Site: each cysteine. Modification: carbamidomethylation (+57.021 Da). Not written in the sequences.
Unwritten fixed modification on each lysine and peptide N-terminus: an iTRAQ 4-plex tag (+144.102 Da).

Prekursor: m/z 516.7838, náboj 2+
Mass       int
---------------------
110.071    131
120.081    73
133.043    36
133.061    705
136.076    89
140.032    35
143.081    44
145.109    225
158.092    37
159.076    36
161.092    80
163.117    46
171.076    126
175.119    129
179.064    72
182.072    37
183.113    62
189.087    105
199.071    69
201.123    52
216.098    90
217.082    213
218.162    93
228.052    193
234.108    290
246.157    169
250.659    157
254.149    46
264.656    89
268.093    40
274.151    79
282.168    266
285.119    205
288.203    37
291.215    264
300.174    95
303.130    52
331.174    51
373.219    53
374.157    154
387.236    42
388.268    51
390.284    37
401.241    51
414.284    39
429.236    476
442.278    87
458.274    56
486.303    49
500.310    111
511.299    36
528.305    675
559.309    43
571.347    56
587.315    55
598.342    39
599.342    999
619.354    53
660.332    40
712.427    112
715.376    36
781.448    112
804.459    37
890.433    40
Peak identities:
133.061,y1+ +N
234.108,y2+ +T
282.168,b1+ +H
429.236,b2+ +F
528.305,b3+ +V
599.342,b4+ +A
300.174,b4++
712.427,b5+ +L
216.098,y2-H2O+
217.082,y2-NH3+
303.130,y3-H2O+
781.448,b6-H2O+
401.241,a2+
500.310,a3+
571.347,a4+
161.092,int. ST-CO
171.076,int. ST-H2O
183.113,int. LS-H2O
189.087,int. ST
201.123,int. LS
110.071,imm(H)
120.081,imm(F)
145.109,whole tag
First choice: HFVALSTN (0.99)
Mods: only the fixed ones
Matched intensity: 63%
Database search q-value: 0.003
Neutral mass: 1031.553 Da
Termini: one end was not made by the enzyme
Order not shown by the fragments: none

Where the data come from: The biological material was derived from Mus musculus. Sample conditions: material: sperm; itraq mix: Cmtm4 knockout and wild type. The protein sample was treated with trypsin for digestion. The data come from Q Exactive.